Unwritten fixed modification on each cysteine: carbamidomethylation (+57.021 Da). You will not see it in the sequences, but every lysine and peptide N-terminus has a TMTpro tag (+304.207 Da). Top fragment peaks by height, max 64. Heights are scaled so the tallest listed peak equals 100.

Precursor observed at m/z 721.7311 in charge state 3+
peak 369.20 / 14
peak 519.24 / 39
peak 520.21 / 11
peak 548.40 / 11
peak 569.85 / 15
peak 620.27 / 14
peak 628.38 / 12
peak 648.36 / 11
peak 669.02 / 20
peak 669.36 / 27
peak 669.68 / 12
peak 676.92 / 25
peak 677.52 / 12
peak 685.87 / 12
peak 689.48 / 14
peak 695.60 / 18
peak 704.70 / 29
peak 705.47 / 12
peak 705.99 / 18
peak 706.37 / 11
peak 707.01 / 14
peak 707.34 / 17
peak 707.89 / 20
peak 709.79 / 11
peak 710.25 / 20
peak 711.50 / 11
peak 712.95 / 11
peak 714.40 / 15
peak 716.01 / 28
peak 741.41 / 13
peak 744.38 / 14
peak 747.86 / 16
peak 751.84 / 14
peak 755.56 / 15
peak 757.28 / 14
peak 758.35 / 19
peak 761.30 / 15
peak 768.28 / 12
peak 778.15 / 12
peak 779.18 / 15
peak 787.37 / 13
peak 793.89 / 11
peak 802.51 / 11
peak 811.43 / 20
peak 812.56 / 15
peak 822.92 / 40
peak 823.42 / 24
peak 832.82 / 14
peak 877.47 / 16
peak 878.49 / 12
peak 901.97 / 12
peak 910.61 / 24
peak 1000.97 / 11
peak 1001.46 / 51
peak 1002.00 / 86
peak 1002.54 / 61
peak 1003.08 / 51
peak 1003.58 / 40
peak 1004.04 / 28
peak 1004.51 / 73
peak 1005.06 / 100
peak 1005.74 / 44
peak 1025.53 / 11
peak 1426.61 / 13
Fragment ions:
mz,ion
369.20,b1^2+
519.24,y4
520.21,y4 iso1
569.85,b4^2+
648.36,y5
676.92,b6^2+
716.01,precursor-18^3+
758.35,b7^2+
811.43,y6
822.92,b8^2+
901.97,b10^2+
1025.53,y8
1426.61,y11
Best hit: KWNTTLYEGTWR 0.99
Formula: C88[13C]14H153N21[15N]4O26; Calculated mass: 2162.1770 Da; Precursor error: -2.5 ppm; Bond coverage: 6 of 11; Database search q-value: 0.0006

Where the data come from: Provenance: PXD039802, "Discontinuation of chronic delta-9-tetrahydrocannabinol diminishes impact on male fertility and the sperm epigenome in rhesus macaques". Sample origin: Macaca mulatta. The sample: run type: fraction series; material: seminal fluid; mixed conditions: pre-THC, moderate THC, heavy THC and post-discontinuation samples plus pooled reference. Digestion: trypsin. Acquisition instrument: Orbitrap Fusion. Fragments were measured at unit resolution, so match them within 0.5 m/z.